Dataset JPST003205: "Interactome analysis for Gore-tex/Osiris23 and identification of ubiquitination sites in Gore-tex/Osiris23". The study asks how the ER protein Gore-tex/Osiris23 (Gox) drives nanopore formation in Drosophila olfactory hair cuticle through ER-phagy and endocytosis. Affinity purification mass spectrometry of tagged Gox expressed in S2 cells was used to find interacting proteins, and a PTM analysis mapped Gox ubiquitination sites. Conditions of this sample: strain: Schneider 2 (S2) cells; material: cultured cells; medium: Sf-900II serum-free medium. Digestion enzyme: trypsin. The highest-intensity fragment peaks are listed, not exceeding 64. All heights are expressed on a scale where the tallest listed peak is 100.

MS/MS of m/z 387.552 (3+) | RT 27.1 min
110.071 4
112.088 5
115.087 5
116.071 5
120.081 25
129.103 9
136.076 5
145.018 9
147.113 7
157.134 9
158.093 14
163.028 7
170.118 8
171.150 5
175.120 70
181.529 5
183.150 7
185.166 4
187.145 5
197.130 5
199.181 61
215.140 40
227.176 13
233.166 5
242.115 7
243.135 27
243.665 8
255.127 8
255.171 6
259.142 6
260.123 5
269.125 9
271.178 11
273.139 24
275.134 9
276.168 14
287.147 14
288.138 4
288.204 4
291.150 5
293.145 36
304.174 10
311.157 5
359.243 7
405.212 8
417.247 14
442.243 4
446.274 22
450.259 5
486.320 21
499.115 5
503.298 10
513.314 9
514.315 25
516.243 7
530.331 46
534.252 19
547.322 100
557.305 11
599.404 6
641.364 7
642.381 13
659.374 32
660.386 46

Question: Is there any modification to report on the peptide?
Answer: Modifications to report: none.

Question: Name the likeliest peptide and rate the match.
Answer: {"FRPIIEETR": 0.99}

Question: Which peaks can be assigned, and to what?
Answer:
mz,ion
175.120,y(1)+ +R
276.168,y(2)+ +T
405.212,y(3)+ +E
534.252,y(4)+ +E
304.174,b(2)+ +FR
514.315,b(4)+ +PI
158.093,y(1)-NH3+
259.142,y(2)-NH3+
516.243,y(4)-H2O+
287.147,b(2)-NH3+
486.320,a(4)+
112.088,immonium R-NH3
120.081,immonium F